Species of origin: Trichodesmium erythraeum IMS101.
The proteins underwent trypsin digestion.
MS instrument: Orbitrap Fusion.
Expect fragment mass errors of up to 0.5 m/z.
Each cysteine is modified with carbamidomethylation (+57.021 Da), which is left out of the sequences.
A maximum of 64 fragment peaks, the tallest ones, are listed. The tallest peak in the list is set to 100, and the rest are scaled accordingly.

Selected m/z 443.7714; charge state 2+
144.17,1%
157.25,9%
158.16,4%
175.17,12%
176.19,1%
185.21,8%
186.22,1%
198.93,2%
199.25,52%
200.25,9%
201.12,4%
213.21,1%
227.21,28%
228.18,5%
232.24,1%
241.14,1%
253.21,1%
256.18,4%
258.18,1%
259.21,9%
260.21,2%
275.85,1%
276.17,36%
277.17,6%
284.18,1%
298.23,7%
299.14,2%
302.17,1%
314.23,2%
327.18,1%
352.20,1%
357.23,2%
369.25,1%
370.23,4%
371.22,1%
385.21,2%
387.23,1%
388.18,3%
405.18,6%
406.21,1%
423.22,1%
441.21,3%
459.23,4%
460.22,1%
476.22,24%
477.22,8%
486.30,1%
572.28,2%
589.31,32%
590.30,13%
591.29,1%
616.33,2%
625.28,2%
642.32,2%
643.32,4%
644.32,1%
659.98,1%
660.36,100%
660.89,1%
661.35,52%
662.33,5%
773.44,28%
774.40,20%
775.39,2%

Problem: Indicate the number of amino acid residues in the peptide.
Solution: Its length is 8 residues.

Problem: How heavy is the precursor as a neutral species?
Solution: 885.528 Da, calculated as (m/z − 1.00728) × 2.

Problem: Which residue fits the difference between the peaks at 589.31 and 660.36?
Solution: Observed difference: 71.05. Matching residue: alanine (A). Residue mass: 71.04.

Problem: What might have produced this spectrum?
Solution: ILALAETR 0.99

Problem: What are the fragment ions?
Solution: y6 (660.36), a2 (199.25), y2 (276.17), y5 (589.31), y7 (773.44), b2 (227.21), y4 (476.22), y5 isotope (590.30), y1 (175.17), y2-NH3 (259.21), y4 isotope (477.22), b3 (298.23), y3 (405.18), y4-NH3 (459.23), y6-NH3 (643.32), y3-NH3 (388.18), y5-NH3 (572.28), y6-NH3 isotope (644.32), y3 isotope (406.21), y4-NH3 isotope (460.22)

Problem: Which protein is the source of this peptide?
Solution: ATP synthase subunit b (atpF, Q112Z4), residues 92 to 99.

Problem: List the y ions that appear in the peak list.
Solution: y1, y2, y3, y4, y5, y6 and y7.